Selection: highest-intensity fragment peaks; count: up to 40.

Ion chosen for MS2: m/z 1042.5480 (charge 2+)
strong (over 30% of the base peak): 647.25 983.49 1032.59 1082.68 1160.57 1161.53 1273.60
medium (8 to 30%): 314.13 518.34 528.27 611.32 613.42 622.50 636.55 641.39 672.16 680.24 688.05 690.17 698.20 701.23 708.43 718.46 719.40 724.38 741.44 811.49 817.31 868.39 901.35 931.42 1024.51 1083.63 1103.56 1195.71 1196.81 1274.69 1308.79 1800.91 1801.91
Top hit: GILPTDTLLGATNVAENAGEK
How sure: very high, 99%
Mods: none | Chemical formula: C89H150N24O33 | Calculated monoisotopic mass: 2083.0797 Da | Share of listed intensity explained: 48% | Bond coverage: 10 of 20 | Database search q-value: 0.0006 | Observed mass: 2083.081 Da | Order taken from the database: G1-L3, P4-L8, N17-K21
Matched peaks: y(5) = 518.34; y(6) = 647.25; b(7)-H2O = 680.24; y(7) = 718.46; b(8) = 811.49; y(8) = 817.31; y(9) = 931.42; y(10) = 1032.59; y(11) = 1103.56; y(12) = 1160.57; y(12)+i = 1161.53; y(13) = 1273.60; y(13)+i = 1274.69; y(18) = 1800.91; y(18)+i = 1801.91

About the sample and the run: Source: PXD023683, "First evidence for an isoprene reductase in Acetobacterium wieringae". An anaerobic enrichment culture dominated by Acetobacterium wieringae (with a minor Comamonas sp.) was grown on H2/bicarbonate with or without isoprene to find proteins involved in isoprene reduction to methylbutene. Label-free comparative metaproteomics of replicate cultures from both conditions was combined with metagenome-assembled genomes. Recorded for this sample: organism: enrichment culture (Acetobacterium wieringae and Comamonas sp.); material: cells; medium: H2/bicarbonate minimal medium; treatment: isoprene; time: 10 days. The peptides result from digestion with trypsin. Run on Orbitrap Fusion Lumos, fragmented with HCD. The fragment scans are low resolution (about ±0.5 m/z).